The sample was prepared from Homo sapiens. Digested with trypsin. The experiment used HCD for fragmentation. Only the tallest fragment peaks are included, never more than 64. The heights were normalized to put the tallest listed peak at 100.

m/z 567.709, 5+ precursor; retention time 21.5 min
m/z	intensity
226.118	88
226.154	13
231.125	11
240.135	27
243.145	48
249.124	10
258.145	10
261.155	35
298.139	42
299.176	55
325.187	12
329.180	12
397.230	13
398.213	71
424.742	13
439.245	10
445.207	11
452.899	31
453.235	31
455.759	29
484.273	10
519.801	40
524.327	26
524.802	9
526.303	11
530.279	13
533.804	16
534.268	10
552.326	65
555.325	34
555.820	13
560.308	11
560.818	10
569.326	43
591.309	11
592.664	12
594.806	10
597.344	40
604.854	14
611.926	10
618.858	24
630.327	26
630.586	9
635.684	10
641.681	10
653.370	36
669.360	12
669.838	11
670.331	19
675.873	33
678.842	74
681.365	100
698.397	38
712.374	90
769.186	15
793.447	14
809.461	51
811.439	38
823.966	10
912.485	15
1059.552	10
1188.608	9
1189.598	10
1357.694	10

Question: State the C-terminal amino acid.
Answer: Lysine, i.e. K.

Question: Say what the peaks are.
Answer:
261.155: y3
398.213: y4
526.303: y5
597.344: y6
299.176: y6^2+
712.374: y7
811.439: y8
912.485: y9
1059.552: y10
530.279: y10^2+
1188.608: y11
594.806: y11^2+
630.327: y12^2+
678.842: y13^2+
452.899: y13^3+
439.245: b5
552.326: b6
681.365: b7
809.461: b8
455.759: b9^2+
484.273: b10^2+
533.804: b11^2+
569.326: b12^2+
618.858: b13^2+
675.873: b14^2+
823.966: b17^2+
592.664: b18^3+
641.681: b19^3+
243.145: y3-H2O
669.838: y13-H2O^2+
670.331: y13-NH3^2+
524.802: b11-H2O^2+
560.308: b12-H2O^2+
560.818: b12-NH3^2+
524.327: a6
653.370: a7
226.154: internal-KP
240.135: internal-EK-H2O
249.124: internal-FT
258.145: internal-EK
298.139: internal-PAE
325.187: internal-GPGL
329.180: internal-TGVA
445.207: internal-PAEF
453.235: y13^3+ 13C

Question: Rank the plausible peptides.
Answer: ARGPGLEKTGVAVNKPAEFTVDAKHGGK
Posterior probability: 99%